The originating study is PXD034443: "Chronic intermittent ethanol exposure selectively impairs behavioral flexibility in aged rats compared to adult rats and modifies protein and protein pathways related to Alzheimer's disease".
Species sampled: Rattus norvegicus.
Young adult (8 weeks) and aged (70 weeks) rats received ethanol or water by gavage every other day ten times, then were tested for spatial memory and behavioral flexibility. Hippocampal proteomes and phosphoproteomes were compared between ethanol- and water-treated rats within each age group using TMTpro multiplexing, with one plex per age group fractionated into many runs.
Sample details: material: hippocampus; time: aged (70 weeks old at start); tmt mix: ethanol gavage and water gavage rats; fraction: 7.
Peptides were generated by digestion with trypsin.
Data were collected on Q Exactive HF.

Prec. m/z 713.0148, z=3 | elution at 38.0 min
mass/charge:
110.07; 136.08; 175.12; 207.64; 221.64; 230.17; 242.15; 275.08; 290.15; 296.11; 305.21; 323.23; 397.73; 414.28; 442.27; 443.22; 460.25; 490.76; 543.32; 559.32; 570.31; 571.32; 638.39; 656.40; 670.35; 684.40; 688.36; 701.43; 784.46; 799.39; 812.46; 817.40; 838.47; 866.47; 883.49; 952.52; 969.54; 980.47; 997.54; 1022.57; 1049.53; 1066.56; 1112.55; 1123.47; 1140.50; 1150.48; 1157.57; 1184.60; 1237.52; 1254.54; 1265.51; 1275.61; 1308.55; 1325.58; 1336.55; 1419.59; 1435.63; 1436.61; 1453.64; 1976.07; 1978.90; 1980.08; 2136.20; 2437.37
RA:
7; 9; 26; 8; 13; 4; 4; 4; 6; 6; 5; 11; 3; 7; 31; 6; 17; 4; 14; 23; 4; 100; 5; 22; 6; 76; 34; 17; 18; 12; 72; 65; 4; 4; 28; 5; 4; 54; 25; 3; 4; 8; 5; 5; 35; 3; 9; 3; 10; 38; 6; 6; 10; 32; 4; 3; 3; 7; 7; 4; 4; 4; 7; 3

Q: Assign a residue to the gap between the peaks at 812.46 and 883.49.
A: The spacing of 71.03 matches alanine (A), whose residue mass is 71.04.

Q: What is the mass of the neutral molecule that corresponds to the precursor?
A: 2136.023 Da; that is (m/z − 1.00728) times 3.

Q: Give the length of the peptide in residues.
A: Peptide length = 14 residues.

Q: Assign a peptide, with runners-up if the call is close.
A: [TMTpro]-HELQANC[Carbamidomethyl]YEEVK[Acetyl]DR (prob. 90%)

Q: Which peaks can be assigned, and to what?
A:
110.07 imm(H)
136.08 imm(Y)
175.12 y1
221.64 b1 2+
242.15 internal LQ
275.08 internal NC[Carbamidomethyl]
290.15 y2
305.21 intact tag
397.73 b4-H2O 2+
414.28 a1
442.27 b1
443.22 y3-NH3
460.25 y3
490.76 b6-NH3 2+
543.32 a2
559.32 y4
571.32 b2
656.40 a3
670.35 y5-H2O
684.40 b3
688.36 y5
784.46 a4
799.39 y6-H2O
812.46 b4
817.40 y6
866.47 b5-NH3
883.49 b5
969.54 a6
980.47 y7
997.54 b6
1123.47 y8-NH3
1140.50 y8
1157.57 b7
1237.52 y9-NH3
1254.54 y9
1308.55 y10-NH3
1325.58 y10
1435.63 y11-H2O
1436.61 y11-NH3
1453.64 y11

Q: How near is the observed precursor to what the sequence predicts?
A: Against the calculated m/z of 713.0150, the error is -0.2 ppm.

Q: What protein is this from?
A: Cofilin-1 (Cfl1, P45592), residues 133 to 146.

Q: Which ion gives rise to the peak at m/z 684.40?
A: The peak at m/z 684.40 belongs to b3, i.e. the first 3 residues (HEL), charge 1+.